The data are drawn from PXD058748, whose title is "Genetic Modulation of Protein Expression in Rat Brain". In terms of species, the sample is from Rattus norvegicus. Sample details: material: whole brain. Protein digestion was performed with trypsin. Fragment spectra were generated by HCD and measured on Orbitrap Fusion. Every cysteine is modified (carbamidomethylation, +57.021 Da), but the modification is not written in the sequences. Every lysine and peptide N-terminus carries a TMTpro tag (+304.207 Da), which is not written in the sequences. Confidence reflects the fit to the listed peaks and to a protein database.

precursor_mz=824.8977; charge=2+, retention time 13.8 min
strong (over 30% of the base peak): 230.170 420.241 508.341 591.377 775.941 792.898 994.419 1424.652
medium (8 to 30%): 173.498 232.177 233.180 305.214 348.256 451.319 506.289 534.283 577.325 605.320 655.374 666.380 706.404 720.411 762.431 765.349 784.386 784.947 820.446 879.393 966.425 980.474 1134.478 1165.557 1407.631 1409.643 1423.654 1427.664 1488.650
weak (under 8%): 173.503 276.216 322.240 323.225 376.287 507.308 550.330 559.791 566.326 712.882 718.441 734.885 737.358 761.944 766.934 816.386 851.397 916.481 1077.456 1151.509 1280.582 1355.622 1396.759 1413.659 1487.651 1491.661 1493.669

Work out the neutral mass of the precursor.
1647.781 Da, from (m/z − 1.00728) × 2.

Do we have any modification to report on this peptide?
Yes, the peptide is modified: oxidation on M7.

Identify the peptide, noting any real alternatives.
DNACNDM(ox)GK (0.99)

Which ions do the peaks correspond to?
305.21 [whole tag] | 420.24 [b1+] | 451.32 [y1+] | 506.29 [a2+] | 508.34 [y2+] | 534.28 [b2+] | 577.33 [a3+] | 591.38 [y3-CH4SO+] | 605.32 [b3+] | 655.37 [y3+] | 706.40 [y4-CH4SO+] | 737.36 [a4+] | 765.35 [b4+] | 792.90 [precursor-CH4SO++] | 816.39 [precursor-NH3++] | 820.45 [y5-CH4SO+] | 851.40 [a5+] | 879.39 [b5+] | 966.43 [a6+] | 980.47 [y6-CH4SO+] | 994.42 [b6+] | 1077.46 [b7-CH4SO+] | 1134.48 [b8-CH4SO+] | 1165.56 [y8-CH4SO+]

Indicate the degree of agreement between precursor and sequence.
m/z calculated: 824.8994. Resulting error: -2.0 ppm.

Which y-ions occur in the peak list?
y1, y2 and y3.